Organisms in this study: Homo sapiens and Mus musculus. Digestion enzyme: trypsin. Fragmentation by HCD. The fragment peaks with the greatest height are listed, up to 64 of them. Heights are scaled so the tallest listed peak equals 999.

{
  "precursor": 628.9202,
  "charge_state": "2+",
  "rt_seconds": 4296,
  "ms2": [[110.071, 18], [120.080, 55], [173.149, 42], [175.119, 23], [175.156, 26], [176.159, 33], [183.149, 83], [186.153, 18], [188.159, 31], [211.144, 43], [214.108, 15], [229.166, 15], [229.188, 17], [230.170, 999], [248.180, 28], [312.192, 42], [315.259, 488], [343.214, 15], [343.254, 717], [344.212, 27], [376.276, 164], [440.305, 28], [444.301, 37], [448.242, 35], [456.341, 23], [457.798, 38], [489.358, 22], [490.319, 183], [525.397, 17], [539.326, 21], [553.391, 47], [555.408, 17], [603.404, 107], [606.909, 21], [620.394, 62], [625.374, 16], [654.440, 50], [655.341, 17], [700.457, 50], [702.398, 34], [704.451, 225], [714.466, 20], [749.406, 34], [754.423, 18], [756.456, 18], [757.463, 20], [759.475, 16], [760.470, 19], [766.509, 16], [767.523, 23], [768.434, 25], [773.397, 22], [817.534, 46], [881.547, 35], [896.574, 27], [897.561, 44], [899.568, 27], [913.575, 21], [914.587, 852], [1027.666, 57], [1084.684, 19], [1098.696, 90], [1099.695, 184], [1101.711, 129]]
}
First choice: (+229.16)-LPITLNK(+229.16) [75%] / (+229.16)-IPLTINK(+229.16) [20%]
Measured neutral mass: 1255.826 Da
Marked peaks (best match):
| m/z | ion |
|---|---|
| 183.149 | int PI-CO |
| 211.144 | int PI |
| 230.170 | intact tag |
| 312.192 | int PIT |
| 315.259 | a1+ |
| 343.254 | b1+ |
| 344.212 | y4-NH3++ |
| 376.276 | y1+ |
| 440.305 | b2+ |
| 457.798 | y6++ |
| 490.319 | y2+ |
| 525.397 | a3+ |
| 553.391 | b3+ |
| 603.404 | y3+ |
| 654.440 | b4+ |
| 704.451 | y4+ |
| 767.523 | b5+ |
| 817.534 | y5+ |
| 896.574 | y6-H2O+ |
| 897.561 | y6-NH3+ |
| 914.587 | y6+ |